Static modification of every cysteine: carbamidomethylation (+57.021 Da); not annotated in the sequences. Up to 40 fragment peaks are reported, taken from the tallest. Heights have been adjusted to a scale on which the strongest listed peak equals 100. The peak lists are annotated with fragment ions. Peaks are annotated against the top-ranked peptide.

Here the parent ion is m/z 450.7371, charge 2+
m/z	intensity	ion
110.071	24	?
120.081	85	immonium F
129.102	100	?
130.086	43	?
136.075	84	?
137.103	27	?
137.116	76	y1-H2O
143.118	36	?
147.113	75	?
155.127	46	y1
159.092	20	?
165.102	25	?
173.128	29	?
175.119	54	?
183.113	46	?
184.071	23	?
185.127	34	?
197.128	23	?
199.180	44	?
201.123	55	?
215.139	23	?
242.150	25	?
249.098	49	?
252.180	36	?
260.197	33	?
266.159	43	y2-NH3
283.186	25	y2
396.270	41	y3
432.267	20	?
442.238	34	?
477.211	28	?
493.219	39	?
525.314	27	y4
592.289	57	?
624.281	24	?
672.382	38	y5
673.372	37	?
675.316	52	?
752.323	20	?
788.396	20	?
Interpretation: NNFEIQK[+8.0142]
Match confidence: 99%
Alternatives: none
Molecular formula: C33[13C]6H61N9[15N]2O13 | Source protein: 2'-5'-oligoadenylate synthase 2 (OAS2, P29728) | Position in protein: 116-122 | Neutral mass: 899.460 Da | Order not fixed by the main ion series: none

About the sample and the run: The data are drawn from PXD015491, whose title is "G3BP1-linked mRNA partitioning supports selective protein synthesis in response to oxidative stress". Material from Homo sapiens was analysed. Protease used: trypsin. The peptide ions were fragmented by HCD; the mass spectrometer was Orbitrap Fusion Lumos.